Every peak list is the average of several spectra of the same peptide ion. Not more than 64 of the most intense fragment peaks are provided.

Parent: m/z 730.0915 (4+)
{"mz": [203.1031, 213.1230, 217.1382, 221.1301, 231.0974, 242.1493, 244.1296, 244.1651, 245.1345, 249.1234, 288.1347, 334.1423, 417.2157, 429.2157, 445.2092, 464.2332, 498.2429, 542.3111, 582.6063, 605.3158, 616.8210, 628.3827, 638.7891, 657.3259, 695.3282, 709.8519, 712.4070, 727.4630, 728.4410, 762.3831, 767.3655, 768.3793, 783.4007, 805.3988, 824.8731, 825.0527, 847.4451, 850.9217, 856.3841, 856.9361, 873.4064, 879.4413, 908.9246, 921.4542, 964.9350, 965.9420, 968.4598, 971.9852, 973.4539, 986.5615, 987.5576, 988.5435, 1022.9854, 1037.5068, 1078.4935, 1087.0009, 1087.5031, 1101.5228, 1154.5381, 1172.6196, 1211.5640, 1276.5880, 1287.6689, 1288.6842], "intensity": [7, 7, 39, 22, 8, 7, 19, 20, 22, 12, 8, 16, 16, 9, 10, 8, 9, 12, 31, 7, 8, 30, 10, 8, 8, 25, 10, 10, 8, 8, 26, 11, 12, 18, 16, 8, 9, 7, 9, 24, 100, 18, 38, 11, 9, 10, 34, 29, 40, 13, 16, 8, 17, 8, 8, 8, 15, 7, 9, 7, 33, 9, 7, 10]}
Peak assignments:
ion	m/z
y_4	605.3158
y_5 +Y	768.3793
y_9^2	616.8210
y_10^2 +W	709.8519
y_11^2 +D	767.3655
y_12^2 +D	824.8731
y_13^3 +P	582.6063
y_14^2 +A	908.9246
y_15^2 +E	973.4539
y_16^2 +V	1022.9854
y_17^2 +Q	1087.0009
y_20^3 +DGK	825.0527
b_4	445.2092
b_8	873.4064
b_10 +VE	1101.5228
y_8-NH3	1078.4935
y_15-NH3^2	964.9350
b_8-NH3	856.3841
b_11-H2O	1154.5381
a_4	417.2157
int(DGKQ)	429.2157
y_17^2+i	1087.5031
Proposed peptide: Q[Gln->pyro-Glu]SFVDGKQVEAPDDWHRGNYPWFR (prob. 0.99)
Mods: cyclisation to pyroglutamate on Q1; Formula: C134H181N37O38; Intensity explained: 42%; Bond coverage: 12 of 23; Order not shown by the fragments: Q1-V4, D5-K7, H16-N19, P21-R24

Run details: In terms of species, the sample is from Escherichia coli. Fragmentation: HCD.